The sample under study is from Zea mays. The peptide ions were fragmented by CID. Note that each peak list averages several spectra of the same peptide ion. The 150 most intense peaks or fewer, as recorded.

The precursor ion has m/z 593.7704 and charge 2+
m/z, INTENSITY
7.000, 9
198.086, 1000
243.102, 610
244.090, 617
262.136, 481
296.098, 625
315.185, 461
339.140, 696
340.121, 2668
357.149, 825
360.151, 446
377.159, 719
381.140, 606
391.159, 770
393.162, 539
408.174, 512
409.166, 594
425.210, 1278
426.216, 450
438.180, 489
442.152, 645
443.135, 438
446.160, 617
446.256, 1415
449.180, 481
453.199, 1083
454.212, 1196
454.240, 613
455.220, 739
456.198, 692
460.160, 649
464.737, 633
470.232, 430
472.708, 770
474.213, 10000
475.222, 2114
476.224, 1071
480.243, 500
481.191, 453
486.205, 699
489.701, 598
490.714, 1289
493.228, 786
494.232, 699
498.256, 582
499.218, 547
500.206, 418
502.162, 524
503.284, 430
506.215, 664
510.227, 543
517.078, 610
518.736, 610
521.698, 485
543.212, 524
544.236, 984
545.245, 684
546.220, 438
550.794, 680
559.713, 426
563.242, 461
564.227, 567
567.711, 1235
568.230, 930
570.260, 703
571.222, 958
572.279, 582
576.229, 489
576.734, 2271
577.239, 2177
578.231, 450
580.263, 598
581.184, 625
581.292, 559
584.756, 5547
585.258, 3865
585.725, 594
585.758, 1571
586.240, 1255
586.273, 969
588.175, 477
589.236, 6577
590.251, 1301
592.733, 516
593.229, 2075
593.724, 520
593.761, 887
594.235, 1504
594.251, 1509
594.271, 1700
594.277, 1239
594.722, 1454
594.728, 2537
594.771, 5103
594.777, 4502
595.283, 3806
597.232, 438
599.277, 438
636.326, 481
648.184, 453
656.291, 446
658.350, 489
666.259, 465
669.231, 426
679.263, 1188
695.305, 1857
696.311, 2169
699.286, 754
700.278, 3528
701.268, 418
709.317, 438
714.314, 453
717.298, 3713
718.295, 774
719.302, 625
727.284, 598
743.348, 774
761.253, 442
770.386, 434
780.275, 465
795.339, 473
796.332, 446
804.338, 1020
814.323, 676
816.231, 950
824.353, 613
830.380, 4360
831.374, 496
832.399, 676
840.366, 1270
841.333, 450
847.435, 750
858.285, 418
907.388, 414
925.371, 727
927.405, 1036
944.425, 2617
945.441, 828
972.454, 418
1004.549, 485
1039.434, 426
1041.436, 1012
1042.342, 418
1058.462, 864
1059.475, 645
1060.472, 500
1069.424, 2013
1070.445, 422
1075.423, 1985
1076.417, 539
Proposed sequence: QNNLQDPDDK
Chance of being right: 99%
Not ruled out: none close
Chemical formula: C47H75N15O21
Theoretical neutral mass: 1185.5262 Da
Explained intensity: 41%
Cleavages seen: 8 of 9
Order not fixed by the main ion series: D9-K10
Identified fragments: 243.102: b(2) | 244.090: int(QD) | 262.136: y(2) | 339.140: b(3)-H2O | 340.121: b(3)-NH3 | 357.149: b(3) | 377.159: y(3) | 443.135: int(DPDD) | 453.199: b(4)-NH3 | 456.198: y(4)-H2O | 470.232: b(4) | 472.708: y(8)++ | 474.213: y(4) | 475.222: y(4) iso1 | 476.224: y(4) iso2 | 571.222: y(5)-H2O | 580.263: b(5)-H2O | 584.756: p-H2O++ | 585.258: p-H2O++ iso1 | 585.758: p-H2O++ iso2 | 589.236: y(5) | 593.761: p++ | 695.305: b(6)-H2O | 699.286: y(6)-H2O | 700.278: y(6)-NH3 | 717.298: y(6) | 718.295: y(6) iso1 | 719.302: y(6) iso2 | 830.380: y(7) | 831.374: y(7) iso1 | 907.388: b(8)-H2O | 925.371: b(8) | 927.405: y(8)-NH3 | 944.425: y(8) | 945.441: y(8) iso1 | 1041.436: y(9)-NH3 | 1058.462: y(9) | 1059.475: y(9) iso1 | 1060.472: y(9) iso2